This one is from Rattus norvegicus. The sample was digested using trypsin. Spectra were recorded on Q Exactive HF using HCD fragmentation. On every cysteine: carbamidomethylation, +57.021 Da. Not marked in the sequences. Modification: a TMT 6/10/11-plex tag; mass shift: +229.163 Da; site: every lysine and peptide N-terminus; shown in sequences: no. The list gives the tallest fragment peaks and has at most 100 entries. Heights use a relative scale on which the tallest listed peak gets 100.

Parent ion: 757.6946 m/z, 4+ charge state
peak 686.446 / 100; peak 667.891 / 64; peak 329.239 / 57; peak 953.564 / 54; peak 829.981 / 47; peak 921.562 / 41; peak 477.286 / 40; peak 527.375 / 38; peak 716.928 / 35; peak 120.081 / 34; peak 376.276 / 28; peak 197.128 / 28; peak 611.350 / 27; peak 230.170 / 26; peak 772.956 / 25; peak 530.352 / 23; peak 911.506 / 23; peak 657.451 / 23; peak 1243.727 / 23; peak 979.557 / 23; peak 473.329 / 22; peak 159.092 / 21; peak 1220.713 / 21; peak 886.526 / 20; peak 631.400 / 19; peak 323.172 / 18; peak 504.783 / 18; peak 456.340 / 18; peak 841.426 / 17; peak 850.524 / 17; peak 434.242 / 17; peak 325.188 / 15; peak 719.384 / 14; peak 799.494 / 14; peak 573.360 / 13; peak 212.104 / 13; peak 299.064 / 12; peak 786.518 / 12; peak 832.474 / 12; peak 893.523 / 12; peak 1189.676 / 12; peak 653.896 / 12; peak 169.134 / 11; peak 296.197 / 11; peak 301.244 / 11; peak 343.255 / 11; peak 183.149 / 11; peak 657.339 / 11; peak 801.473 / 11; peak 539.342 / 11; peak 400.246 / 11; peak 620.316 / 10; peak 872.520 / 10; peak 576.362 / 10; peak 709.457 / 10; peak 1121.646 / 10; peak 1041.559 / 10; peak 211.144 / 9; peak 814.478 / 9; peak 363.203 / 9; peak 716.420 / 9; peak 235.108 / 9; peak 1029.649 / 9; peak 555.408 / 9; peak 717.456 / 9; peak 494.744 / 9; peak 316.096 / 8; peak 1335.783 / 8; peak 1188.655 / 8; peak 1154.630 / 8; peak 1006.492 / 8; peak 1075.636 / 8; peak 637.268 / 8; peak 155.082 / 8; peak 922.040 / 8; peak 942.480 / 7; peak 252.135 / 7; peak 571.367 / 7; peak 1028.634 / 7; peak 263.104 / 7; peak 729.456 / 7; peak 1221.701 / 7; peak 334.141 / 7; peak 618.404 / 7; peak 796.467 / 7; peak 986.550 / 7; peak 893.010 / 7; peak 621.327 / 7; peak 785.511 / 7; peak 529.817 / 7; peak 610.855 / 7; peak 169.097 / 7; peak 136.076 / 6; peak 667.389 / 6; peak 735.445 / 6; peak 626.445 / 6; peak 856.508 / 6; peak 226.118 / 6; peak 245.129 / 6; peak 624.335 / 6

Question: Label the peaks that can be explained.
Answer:
376.28	y(1)
473.33	y(2)
530.35	y(3)
631.40	y(4)
799.49	y(6)
400.25	y(6)²⁺
856.51	y(7)
953.56	y(8)
477.29	y(8)²⁺
893.01	y(16)²⁺
343.26	b(1)
456.34	b(2)
527.38	b(3)
850.52	b(6)
921.56	b(7)
1075.64	b(9)
1243.73	b(11)
667.89	y(11)-NH3²⁺
226.12	internal APG
252.14	internal PGP
323.17	internal APGP
363.20	internal PAPP
434.24	internal PPPAA
620.32	internal PPPAAW
159.09	imm(W)
230.17	cleaved tag

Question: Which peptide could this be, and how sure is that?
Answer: {"LLAPPEAPGPAPPPAAWVIPGPATGPK": 0.99}

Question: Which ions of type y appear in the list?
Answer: y1, y2, y3, y4, y6, y7, y8 and y16.

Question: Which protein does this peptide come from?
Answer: Calmodulin regulated spectrin-associated protein family, member 3 (Camsap3, A0A8I6AHT4), residues 754 to 780.